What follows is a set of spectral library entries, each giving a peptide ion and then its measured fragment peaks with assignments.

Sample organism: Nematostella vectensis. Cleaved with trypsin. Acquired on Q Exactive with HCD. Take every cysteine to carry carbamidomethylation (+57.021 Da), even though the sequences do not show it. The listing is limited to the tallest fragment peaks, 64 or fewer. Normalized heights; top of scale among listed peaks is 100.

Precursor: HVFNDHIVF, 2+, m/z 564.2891
84.045 6
84.082 12
86.097 100 L/I immonium
97.725 3
101.071 8
102.056 5
104.054 8
110.072 60 H immonium
120.081 19 F immonium
127.087 4
129.103 23
133.044 8
136.076 25
138.067 2
143.119 2
147.077 2
147.113 4
157.098 5
159.092 6
165.055 9
166.060 2
166.087 5 y_1
171.113 5
173.129 2
175.120 4
179.049 4
182.082 18
185.166 9 internal IV-CO
189.087 4
199.181 5
201.124 4
203.103 2
207.113 7
209.140 17 a_2
213.161 5 internal IV
215.140 4
217.136 2
223.154 3 internal HI-CO
229.155 10
233.166 3
237.136 15 b_2
246.127 5
247.108 2
251.151 6 internal HI
253.117 4
261.160 5
265.155 5 y_2
286.140 4
288.082 2
293.092 4
316.188 3
361.673 28
371.194 4
375.671 48 b_6^2+
432.214 16 b_7^2+
450.234 3
514.206 4 internal FNDH
613.276 16 b_5
627.289 7
674.843 9
722.331 4
726.354 4 y_6-H2O
732.332 4 b_6-H2O
750.335 26 b_6
Confidence: 95%

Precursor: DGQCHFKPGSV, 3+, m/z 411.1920
86.097 100
88.040 35 a_1
90.056 5
97.724 5
101.072 14 Q immonium
102.056 21
104.053 8
110.072 27 H immonium
115.087 5
116.017 4
116.071 4
118.087 14 y_1
120.081 21 F immonium
127.051 8
129.066 5
129.103 46
130.050 7
130.087 11
133.044 13 C(cam) immonium
136.076 39
143.118 11
145.061 10 a_2
147.113 15
155.082 9
156.077 5
158.093 4
159.093 6
159.113 7
170.061 8
172.072 5
173.056 7 b_2
173.129 13
175.120 22
179.049 10
185.166 8
186.088 4
197.129 5
201.125 5
205.119 4 y_2
212.104 4
217.082 8
225.099 5
226.121 5
240.135 7
242.114 5 internal PGS
244.166 4
246.127 4
255.147 5
272.172 17
288.204 6
298.097 7
359.193 16 y_4
386.212 7 y_7^2+
400.230 13
466.229 11 y_8^2+
487.291 6 y_5
510.229 5
513.316 13
521.747 9 y_9-NH3^2+
550.258 4 y_10-NH3^2+
558.769 11 y_10^2+
568.275 4
634.362 7 y_6
637.248 4
Confidence: 99%

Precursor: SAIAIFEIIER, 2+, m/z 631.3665
87.101 12
97.720 10
97.727 16
101.071 23
102.056 28 E immonium
104.054 7
110.072 19
120.081 88 F immonium
129.103 30
130.051 7
131.082 16 a_2
132.103 12
136.076 55
143.119 13
144.082 22
157.134 26 internal AI-CO
159.077 19 b_2
159.092 35
166.087 19
171.113 12
175.119 37 y_1
183.150 6
185.129 32 internal AI
185.165 7
187.145 7
199.180 7
201.124 19
215.140 13
229.119 13
229.156 16
242.150 7
244.093 19
256.167 7 internal AIA
261.159 6 internal IF
263.140 7
272.161 68 b_3
277.121 23 internal FE
286.143 17
288.204 52
304.162 6 y_2
315.145 6
325.187 12 b_4-H2O
343.199 47 b_4
357.179 12
401.170 7
417.247 6 y_3
474.270 12
475.226 17
530.329 16 y_4
588.311 13
621.338 49
656.326 6
659.373 26 y_5
689.361 34
710.362 6
734.421 28
756.468 6
802.433 7
806.442 100 y_6
862.472 17
919.527 48 y_7
977.501 23
990.566 75 y_8
1103.637 12
Confidence: 99%

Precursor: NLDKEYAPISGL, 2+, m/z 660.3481
97.723 14
110.072 11
120.081 17
129.103 29
130.066 11
132.102 82 y_1
136.076 40 Y immonium
143.118 28
145.061 36
159.092 29
173.093 10
173.129 15
183.114 16
183.150 40
189.124 55 y_2
197.129 27
200.140 100 a_2
201.088 25
201.124 19
211.145 31
215.139 28
228.135 43 b_2
235.108 10
240.135 31
243.135 12
245.188 15
258.145 33 y_3-H2O
268.166 26
276.156 59 y_3
280.166 10 internal PIS-H2O
286.154 16
287.140 23
298.177 21 internal PIS
302.136 23
304.167 38
311.208 27
312.156 12
314.171 19
329.220 18
339.204 39
357.213 16 internal LDK
387.225 17
397.211 14
411.224 12
415.220 65
444.229 13
466.233 15 b_8^2+
486.294 48 y_5
500.309 16
515.298 12
525.283 15
528.308 16
543.294 13
600.301 13 b_5
607.273 11
679.357 14
763.362 11 b_6
792.435 11
817.397 12
834.401 71 b_7
1044.537 19 b_9
1045.528 11
1091.590 25
1092.571 20 y_10
Confidence: 99%

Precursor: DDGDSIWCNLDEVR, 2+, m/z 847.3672
120.082 7
121.279 5
129.103 5
136.076 5
159.092 9 W immonium
173.057 4 internal DG
173.129 4 internal SI-CO
175.120 19 y_1
185.056 5
185.129 5
185.165 4
199.181 11
201.124 5 internal SI
203.067 10 a_2
213.160 6
215.140 5
227.176 18
229.118 4 internal LD
231.062 18 b_2
242.078 4
243.135 4
260.087 6 a_3
274.188 15 y_2
288.084 16 b_3
298.141 4
298.213 5
327.169 4
342.203 8
355.163 4
357.105 6
358.162 4 internal LDE
375.115 3 a_4
385.100 7 b_4-H2O
403.111 16 b_4
403.231 12 y_3
454.122 7
455.289 10
470.187 5
471.176 5
471.248 5
472.132 23 b_5-H2O
490.143 18 b_5
501.284 4
518.260 13 y_4
557.224 8
558.214 5
567.207 4
572.320 11
575.234 5 a_6
584.328 5
585.218 10 b_6-H2O
603.224 5 b_6
631.345 6 y_5
745.388 20 y_6
905.418 47 y_7
932.491 4
946.460 5
996.551 29
1074.527 9
1091.498 100 y_8
1125.593 9
1204.578 13 y_9
1291.614 10 y_10
1353.707 5
Confidence: 99%

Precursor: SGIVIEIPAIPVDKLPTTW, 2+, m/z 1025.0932
156.077 7
159.092 9 W immonium
169.098 8 internal PA
185.166 9 internal IV-CO
199.109 8 internal PT
201.124 7
212.103 9
213.160 12 internal IV
215.140 4 internal IE-CO
226.119 7
227.104 9
243.134 15 internal IE
244.131 10 internal DK
258.146 47 b_3
282.182 11 internal IPA
283.141 18
306.144 17 y_2
329.221 11 a_4
339.203 14 b_4-H2O
342.205 14 internal VIE
356.219 8 internal IEI
357.214 56 b_4
369.179 10
371.231 8
374.172 14
387.190 8
396.226 13
425.279 9
440.252 31 internal PVDK
442.304 8 a_5
452.291 4 b_5-H2O
455.288 10 internal IVIE
468.248 20
470.299 28 b_5
486.259 31
500.275 14
504.246 21 y_4
535.327 9
553.337 45 internal PVDKL
571.349 22 a_6
581.331 26 b_6-H2O
599.342 100 b_6
613.361 7
662.364 12
666.421 7
667.408 8
684.430 6 a_7
712.427 31 b_7
721.428 12
745.430 9 y_6
816.502 16
834.511 66
852.486 9
860.454 4 y_7
894.280 15
947.588 7
1056.576 54 y_9
1133.658 9
1164.568 9
1337.753 100 y_12
1375.739 8
1450.845 10 y_13
1451.826 9
1580.905 6
Confidence: 99%